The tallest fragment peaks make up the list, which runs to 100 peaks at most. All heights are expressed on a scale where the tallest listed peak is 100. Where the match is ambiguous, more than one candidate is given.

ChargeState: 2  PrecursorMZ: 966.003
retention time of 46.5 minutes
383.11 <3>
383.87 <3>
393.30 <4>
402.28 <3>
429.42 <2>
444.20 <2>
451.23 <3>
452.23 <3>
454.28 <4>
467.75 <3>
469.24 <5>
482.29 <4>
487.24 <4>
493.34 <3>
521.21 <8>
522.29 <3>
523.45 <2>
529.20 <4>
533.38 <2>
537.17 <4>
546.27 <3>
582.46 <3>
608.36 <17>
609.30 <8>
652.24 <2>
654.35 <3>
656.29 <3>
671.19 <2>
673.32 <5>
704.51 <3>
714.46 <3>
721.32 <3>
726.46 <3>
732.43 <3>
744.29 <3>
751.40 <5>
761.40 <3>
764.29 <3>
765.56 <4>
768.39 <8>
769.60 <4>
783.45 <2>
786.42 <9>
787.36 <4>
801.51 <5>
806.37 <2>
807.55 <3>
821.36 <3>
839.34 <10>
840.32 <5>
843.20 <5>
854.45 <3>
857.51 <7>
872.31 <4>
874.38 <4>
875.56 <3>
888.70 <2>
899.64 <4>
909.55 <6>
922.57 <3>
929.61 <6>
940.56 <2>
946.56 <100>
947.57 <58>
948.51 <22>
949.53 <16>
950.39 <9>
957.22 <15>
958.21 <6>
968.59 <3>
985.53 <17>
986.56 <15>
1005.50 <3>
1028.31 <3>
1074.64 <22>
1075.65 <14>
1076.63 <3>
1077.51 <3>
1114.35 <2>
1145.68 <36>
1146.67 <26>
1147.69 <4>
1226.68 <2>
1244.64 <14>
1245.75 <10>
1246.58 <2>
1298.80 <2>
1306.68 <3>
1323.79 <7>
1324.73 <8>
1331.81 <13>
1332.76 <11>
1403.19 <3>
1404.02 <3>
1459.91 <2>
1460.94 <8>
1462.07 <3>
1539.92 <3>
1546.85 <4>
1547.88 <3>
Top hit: LPSSSGASVAQPQLSGAFAR, 0.99
Formula: C83H135N25O28
Calculated monoisotopic mass: 1929.9908 Da
Intensity explained: 63%
Neutral mass: 1929.991 Da
Fragment assignments:
y_3: 393.30
y_5: 521.21
y_6: 608.36
y_9: 946.56
y_10: 1074.64
y_11: 1145.68
y_12: 1244.64
y_13: 1331.81
y_15: 1459.91
y_16: 1546.85
b_9: 786.42
b_10: 857.51
b_11: 985.53
b_14: 1323.79
y_7-NH3: 704.51
y_9-NH3: 929.61
y_12-H2O: 1226.68
b_5-H2O: 454.28
b_9-H2O: 768.39
b_10-H2O: 839.34
b_11-NH3: 968.59
b_14-NH3: 1306.68
a_5: 444.20
p-H2O 2+: 957.22
y_5 13C: 522.29
y_6 13C: 609.30
b_9 13C: 787.36
b_10-H2O 13C: 840.32
y_9 13C: 947.57
y_10 13C: 1075.65
y_11 13C: 1146.67
y_12 13C: 1245.75
y_13 13C: 1332.76
y_16 13C: 1547.88

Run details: The sample is from Cutibacterium granulosum DSM 20700. Proteins were proteolysed with trypsin. MS instrument: Orbitrap Fusion Lumos | fragmentation: CID. Fragment m/z values are accurate only to about 0.5.